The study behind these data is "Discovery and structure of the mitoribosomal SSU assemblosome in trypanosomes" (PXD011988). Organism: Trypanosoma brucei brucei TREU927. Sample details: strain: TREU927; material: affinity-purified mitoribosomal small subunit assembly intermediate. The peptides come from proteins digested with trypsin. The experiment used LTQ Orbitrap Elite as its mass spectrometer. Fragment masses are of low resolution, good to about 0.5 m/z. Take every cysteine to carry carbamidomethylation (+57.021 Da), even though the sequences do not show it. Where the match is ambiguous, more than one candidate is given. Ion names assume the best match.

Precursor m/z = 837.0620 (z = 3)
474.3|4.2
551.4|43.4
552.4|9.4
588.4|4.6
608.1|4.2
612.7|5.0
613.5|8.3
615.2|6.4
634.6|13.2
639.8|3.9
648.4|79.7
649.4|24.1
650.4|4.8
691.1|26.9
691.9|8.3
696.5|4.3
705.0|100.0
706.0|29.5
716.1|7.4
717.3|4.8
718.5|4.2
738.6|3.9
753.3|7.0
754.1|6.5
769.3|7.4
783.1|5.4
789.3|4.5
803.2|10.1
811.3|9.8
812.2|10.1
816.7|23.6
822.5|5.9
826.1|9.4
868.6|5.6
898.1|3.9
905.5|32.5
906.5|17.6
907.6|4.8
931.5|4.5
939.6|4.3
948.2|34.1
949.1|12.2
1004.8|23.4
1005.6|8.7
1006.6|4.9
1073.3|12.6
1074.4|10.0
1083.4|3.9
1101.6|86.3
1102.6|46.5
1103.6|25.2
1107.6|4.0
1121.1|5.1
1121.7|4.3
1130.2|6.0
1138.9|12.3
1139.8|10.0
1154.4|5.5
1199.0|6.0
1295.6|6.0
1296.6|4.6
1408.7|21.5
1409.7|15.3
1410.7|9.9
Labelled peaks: 474.3 [y4], 551.4 [y10++], 588.4 [y5], 608.1 [y11++], 615.2 [b5], 634.6 [y12-H2O++], 648.4 [b11++], 705.0 [b12++], 753.3 [b13++], 783.1 [y14++], 803.2 [b14++], 811.3 [y15++], 905.5 [y8], 906.5 [y8 13C], 948.2 [y17++], 1004.8 [y18++ or y9], 1073.3 [y19++ or b9], 1101.6 [y10], 1102.6 [y10 13C], 1295.6 [b11], 1296.6 [b11 13C], 1408.7 [b12], 1409.7 [b12 13C]
Peptide matches: {"GFCHLCIGQEAIPVGMENVLSR with a sodium ion in place of a proton (+21.982 Da) (unlocalised)": "90%"}
Source protein: pyruvate dehydrogenase (acetyl-transferring) (Tb10.389.0890, Q388X3); Position in protein: 75-96; Protein's organism: Trypanosoma brucei; Neutral mass: 2508.164 Da